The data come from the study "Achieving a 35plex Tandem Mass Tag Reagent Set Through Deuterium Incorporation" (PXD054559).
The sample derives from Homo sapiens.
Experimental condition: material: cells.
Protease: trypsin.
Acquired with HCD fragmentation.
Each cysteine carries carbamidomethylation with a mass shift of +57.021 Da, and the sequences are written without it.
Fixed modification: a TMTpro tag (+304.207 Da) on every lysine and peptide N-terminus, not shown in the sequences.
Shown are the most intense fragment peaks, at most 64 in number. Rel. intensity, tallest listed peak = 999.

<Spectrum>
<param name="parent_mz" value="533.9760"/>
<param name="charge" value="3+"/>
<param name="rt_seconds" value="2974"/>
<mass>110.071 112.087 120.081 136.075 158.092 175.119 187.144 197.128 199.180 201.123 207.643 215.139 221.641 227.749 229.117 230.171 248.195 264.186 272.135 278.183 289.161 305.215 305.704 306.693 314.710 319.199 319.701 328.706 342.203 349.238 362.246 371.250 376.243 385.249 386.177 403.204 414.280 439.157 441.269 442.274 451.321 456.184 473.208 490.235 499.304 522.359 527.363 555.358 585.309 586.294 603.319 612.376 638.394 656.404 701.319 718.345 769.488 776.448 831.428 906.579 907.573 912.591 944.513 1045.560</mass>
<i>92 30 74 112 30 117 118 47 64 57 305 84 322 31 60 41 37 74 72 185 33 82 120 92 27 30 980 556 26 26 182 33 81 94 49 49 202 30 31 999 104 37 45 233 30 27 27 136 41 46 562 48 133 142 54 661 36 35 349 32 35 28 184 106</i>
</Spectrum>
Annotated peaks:
  175.12 y1+
  289.16 y2+
  403.20 y3+
  490.24 y4+
  603.32 y5+
  718.35 y6+
  831.43 y7+
  944.51 y8+
  1045.56 y9+
  442.27 b1+
  221.64 b1++
  555.36 b2+
  278.18 b2++
  656.40 b3+
  328.71 b3++
  769.49 b4+
  385.25 b4++
  499.30 b6++
  158.09 y1-NH3+
  272.14 y2-NH3+
  386.18 y3-NH3+
  473.21 y4-NH3+
  585.31 y5-H2O+
  586.29 y5-NH3+
  701.32 y6-NH3+
  638.39 b3-H2O+
  319.70 b3-H2O++
  376.24 b4-H2O++
  414.28 a1+
  527.36 a2+
  187.14 internal-LT-CO
  197.13 internal-LT-H2O
  201.12 internal-LS
  215.14 internal-LT
  229.12 internal-ID
  342.20 internal-LID
  110.07 H immonium
  112.09 R-NH3 immonium
  305.22 cleaved tag
Candidate: HLTLIDLSNNR
Estimated probability: 0.99
Modified residues: only the fixed ones
Molecular formula: C63[13C]7H119N19[15N]2O21
Monoisotopic mass: 1598.9065 Da
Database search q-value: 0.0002
Protein match: Slit homolog 2 protein (SLIT2, O94813)
Species: Homo sapiens
Order taken from the database: none